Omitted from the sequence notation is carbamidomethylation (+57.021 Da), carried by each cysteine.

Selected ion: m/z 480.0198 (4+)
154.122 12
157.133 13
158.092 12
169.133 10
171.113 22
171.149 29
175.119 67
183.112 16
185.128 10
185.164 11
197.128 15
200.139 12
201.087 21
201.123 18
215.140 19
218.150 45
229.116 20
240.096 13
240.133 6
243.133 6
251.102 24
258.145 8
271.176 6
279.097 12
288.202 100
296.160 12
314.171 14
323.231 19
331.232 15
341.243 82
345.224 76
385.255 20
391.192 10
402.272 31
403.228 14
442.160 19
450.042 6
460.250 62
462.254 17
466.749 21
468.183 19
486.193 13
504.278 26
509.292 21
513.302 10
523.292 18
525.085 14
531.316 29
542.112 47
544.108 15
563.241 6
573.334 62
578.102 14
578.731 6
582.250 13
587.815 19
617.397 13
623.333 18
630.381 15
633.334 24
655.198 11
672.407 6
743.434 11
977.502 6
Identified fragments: 175.119 y1 +R; 288.202 y2 +L; 345.224 y3 +G; 460.250 y4 +D; 573.334 y5 +L; 672.407 y6 +V; 743.434 y7 +A; 229.116 b2 +ID; 466.749 b9++; 523.292 b10++ +L; 587.815 b11++ +E; 623.333 b12++ +A; 158.092 y1-NH3; 271.176 y2-NH3; 201.123 a2; 296.160 int LEA-H2O; 314.171 int LEA
ID: IDKPLHGGNLEAVLDGLR, probability 99%
Molecular formula: C84H141N25O26 | Theoretical neutral mass: 1916.0480 Da | Precursor error: +1.1 ppm | Bonds covered: 10 of 17 | Source protein: UvrABC system protein B (uvrB, Q5LVZ9) | Protein positions: 641-658 | Stretches of unproven order: I1-D2, K3-N9

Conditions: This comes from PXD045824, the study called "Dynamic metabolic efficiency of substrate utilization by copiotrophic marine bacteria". The study covers Alteromonas macleodii and Ruegeria pomeroyi DSS-3. Sample details: strain: DSS-3; material: cells; medium: acetate. Digested with trypsin. Instrument = Orbitrap Fusion.